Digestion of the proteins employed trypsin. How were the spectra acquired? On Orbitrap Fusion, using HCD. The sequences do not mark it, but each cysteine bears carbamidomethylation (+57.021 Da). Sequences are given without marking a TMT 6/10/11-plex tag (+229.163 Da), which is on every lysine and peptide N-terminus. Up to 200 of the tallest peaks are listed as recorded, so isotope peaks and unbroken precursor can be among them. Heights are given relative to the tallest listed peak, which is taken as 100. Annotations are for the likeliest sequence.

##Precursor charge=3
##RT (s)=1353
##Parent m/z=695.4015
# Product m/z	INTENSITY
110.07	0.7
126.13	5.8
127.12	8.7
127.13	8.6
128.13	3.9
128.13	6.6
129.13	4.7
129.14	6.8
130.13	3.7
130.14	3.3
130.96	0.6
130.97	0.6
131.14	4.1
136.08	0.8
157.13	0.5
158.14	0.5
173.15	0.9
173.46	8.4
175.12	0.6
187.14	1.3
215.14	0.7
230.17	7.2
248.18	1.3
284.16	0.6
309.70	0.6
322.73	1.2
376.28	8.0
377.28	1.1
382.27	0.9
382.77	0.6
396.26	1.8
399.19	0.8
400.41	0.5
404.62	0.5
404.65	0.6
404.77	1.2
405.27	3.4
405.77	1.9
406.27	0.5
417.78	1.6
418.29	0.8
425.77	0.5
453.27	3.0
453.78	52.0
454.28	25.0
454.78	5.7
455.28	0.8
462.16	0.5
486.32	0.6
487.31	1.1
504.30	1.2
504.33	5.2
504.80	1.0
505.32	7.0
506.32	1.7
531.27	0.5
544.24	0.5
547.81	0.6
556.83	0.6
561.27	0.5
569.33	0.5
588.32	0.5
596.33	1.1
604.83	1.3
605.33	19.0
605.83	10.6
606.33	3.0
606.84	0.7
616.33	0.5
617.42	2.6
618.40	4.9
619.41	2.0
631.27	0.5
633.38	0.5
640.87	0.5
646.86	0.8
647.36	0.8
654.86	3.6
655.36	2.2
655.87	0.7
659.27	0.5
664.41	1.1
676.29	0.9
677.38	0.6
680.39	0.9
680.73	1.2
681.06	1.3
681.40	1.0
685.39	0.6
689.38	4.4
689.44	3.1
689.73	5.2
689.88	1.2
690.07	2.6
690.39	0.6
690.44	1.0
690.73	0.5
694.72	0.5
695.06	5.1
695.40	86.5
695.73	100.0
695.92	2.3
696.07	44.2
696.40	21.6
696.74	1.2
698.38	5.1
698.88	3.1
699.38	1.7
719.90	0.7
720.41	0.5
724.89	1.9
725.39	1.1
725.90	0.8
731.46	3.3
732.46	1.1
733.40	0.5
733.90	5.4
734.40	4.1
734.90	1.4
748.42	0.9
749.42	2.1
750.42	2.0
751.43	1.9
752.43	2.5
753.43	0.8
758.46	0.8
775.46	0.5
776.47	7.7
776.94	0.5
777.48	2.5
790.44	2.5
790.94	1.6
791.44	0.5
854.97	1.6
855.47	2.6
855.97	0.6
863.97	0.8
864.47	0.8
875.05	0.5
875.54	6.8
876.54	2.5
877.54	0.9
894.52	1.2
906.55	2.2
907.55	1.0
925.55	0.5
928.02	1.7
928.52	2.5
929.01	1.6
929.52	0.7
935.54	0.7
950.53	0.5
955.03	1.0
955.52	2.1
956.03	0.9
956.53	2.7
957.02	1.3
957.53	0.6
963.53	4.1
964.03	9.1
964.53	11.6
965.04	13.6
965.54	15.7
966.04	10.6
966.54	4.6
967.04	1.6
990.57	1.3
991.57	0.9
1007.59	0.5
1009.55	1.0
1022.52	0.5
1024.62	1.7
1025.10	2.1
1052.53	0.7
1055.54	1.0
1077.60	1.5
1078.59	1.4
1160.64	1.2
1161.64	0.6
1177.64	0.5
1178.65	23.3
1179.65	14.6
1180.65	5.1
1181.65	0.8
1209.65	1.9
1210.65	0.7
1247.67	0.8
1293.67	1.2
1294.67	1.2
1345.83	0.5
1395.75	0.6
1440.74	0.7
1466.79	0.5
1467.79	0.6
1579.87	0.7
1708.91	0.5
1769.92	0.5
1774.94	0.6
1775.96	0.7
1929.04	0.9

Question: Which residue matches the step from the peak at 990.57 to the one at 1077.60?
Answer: Measured gap 87.03 versus residue mass 87.03: a match to serine (S).

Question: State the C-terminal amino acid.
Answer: Lysine, written K.

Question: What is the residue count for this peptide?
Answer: 13 residues.

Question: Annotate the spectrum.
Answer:
126.13 tag reporter
127.12 tag reporter
127.13 tag reporter
128.13 tag reporter
128.13 tag reporter
129.13 tag reporter
129.14 tag reporter
130.13 tag reporter
130.14 tag reporter
131.14 tag reporter
230.17 whole tag
309.70 y3^2+
322.73 b2^2+
376.28 y1
377.28 y1 M+1
396.26 b3^2+
453.78 b4^2+
454.28 b4^2+ M+1
454.78 b4^2+ M+2
455.28 b4^2+ M+3
487.31 y2-H2O
504.30 b5^2+
504.80 b5^2+ M+1
505.32 y2
506.32 y2 M+1
547.81 b6^2+
596.33 b7-H2O^2+
605.33 b7^2+
605.83 b7^2+ M+1
606.33 b7^2+ M+2
606.84 b7^2+ M+3
618.40 y3
619.41 y3 M+1
654.86 b8^2+
655.36 b8^2+ M+1
655.87 b8^2+ M+2
689.44 y4
689.73 precursor-NH3^3+
690.07 precursor-NH3^3+ M+1
695.40 precursor^3+
695.73 precursor^3+ M+1
696.07 precursor^3+ M+2
696.40 precursor^3+ M+3
698.38 b9^2+
698.88 b9^2+ M+1
699.38 b9^2+ M+2
724.89 b10-H2O^2+
725.39 b10-H2O^2+ M+1
725.90 b10-H2O^2+ M+2
733.90 b10^2+
734.40 b10^2+ M+1
734.90 b10^2+ M+2
758.46 y5-H2O
776.47 y5
777.48 y5 M+1
790.44 b11^2+
790.94 b11^2+ M+1
791.44 b11^2+ M+2
854.97 b12^2+
855.47 b12^2+ M+1
855.97 b12^2+ M+2
875.54 y6
876.54 y6 M+1
877.54 y6 M+2
906.55 b4
907.55 b4 M+1
990.57 y7
991.57 y7 M+1
1007.59 b5
1077.60 y8
1160.64 y9-H2O
1161.64 y9-H2O M+1
1178.65 y9
1179.65 y9 M+1
1180.65 y9 M+2
1181.65 a7
1209.65 b7
1210.65 b7 M+1
1293.67 y10
1294.67 y10 M+1
1395.75 b9
1440.74 y11
1466.79 b10
1467.79 b10 M+1
1579.87 b11
1708.91 b12

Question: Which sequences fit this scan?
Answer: GKFN[+0.9840]TSDVSAIEK
Estimated confidence: high
Also possible: n/a